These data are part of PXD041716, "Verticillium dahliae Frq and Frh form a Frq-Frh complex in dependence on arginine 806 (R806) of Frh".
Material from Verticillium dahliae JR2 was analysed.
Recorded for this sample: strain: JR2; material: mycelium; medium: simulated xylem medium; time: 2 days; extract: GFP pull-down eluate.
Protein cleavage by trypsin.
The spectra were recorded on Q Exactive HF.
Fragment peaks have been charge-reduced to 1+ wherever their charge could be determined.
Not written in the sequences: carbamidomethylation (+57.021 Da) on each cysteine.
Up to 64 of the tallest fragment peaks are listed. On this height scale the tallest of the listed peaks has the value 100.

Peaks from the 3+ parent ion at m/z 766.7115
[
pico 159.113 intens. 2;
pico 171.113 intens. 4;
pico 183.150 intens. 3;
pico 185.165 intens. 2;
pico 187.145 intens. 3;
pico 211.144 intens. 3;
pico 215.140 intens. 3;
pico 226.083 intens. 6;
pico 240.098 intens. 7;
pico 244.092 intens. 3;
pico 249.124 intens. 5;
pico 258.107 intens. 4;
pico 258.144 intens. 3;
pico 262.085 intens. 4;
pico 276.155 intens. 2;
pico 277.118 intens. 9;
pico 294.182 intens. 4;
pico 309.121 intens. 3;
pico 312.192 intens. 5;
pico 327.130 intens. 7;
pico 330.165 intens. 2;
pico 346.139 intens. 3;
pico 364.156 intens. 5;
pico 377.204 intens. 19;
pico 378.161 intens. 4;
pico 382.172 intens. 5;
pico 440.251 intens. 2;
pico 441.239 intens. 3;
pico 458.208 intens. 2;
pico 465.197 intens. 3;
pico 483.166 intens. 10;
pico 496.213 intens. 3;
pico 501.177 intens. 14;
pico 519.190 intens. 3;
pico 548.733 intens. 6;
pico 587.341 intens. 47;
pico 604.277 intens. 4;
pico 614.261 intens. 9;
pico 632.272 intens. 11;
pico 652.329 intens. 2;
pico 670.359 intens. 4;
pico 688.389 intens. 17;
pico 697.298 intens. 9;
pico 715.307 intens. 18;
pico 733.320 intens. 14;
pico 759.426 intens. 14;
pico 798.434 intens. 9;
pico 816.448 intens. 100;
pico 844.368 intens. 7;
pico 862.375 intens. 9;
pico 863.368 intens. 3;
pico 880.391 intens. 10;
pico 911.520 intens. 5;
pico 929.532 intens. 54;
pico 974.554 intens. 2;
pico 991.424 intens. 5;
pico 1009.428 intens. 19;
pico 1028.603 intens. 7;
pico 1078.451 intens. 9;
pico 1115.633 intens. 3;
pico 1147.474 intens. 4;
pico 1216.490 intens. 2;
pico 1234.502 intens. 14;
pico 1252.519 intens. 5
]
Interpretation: unassigned
Neutral mass: 2297.113 Da